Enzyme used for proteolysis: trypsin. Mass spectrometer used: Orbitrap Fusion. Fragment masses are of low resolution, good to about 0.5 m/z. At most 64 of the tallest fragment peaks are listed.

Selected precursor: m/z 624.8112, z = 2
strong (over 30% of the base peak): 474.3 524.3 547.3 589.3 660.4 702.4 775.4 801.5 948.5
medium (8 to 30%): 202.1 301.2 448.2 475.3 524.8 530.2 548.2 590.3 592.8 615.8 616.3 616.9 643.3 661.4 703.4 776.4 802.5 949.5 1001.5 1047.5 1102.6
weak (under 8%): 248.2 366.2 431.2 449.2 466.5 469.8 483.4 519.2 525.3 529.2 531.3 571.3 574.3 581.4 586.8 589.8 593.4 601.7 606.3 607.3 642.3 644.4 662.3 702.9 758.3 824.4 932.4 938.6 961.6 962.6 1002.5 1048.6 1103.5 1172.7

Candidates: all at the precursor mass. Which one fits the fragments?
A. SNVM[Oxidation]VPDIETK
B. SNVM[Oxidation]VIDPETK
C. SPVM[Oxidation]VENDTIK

The peptide is SNVM[Oxidation]VIDPETK (B).

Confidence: secure, 99%
Annotation:
b2	202.1
y2	248.2
b3	301.2
b4-NH3	431.2
b4	448.2
b4 iso1	449.2
y4	474.3
y4 iso1	475.3
y9^2+	524.3
b5-H2O	529.2
b5-NH3	530.2
b5-NH3 iso1	531.3
b5	547.3
b5 iso1	548.2
y5-H2O	571.3
y10^2+	581.4
y5	589.3
prec-H2O^2+	615.8
b6-H2O	642.3
b6-NH3	643.3
b6-NH3 iso1	644.4
b6	660.4
b6 iso1	661.4
y6	702.4
b7-NH3	758.3
b7	775.4
b7 iso1	776.4
y7	801.5
y7 iso1	802.5
y8	948.5
y8 iso1	949.5
b9	1001.5
b9 iso1	1002.5
y9	1047.5
y9 iso1	1048.6
b10	1102.6
b10 iso1	1103.5